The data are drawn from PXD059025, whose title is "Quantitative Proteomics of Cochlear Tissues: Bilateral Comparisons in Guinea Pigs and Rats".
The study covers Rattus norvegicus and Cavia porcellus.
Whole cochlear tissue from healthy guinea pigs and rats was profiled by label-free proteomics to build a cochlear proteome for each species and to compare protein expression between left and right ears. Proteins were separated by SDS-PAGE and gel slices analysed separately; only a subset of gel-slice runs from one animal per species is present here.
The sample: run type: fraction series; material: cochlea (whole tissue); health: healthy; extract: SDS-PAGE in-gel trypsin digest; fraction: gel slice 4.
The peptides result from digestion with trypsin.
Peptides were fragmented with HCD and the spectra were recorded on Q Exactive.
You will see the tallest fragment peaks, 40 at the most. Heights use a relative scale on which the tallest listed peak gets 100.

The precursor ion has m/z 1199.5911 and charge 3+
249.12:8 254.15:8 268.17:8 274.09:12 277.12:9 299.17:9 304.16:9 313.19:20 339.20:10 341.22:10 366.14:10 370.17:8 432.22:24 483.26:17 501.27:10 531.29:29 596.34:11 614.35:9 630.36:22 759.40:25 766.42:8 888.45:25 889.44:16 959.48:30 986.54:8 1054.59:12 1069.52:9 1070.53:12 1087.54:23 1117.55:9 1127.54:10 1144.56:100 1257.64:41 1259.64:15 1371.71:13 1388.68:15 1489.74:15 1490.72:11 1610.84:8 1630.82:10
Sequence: ASGASILSTLANLEGEETFEATM(ox)LGQAEEVVQER [strong, 90%]
PTMs: oxidation on M23 | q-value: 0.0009 | Source protein: T-complex protein 1 subunit alpha (Tcp1, P28480) | Observed mass: 3595.751 Da | Residues whose order the peaks leave open: A1-M23, E33-R34
Annotated peaks: 249.12: internal TF | 277.12: internal FE | 299.17: internal LAN | 304.16: y2 | 432.22: y3 | 531.29: y4 | 630.36: y5 | 759.40: y6 | 888.45: y7 | 959.48: y8 | 1069.52: y9-18 | 1087.54: y9 | 1127.54: y10-17 | 1144.56: y10 | 1257.64: y11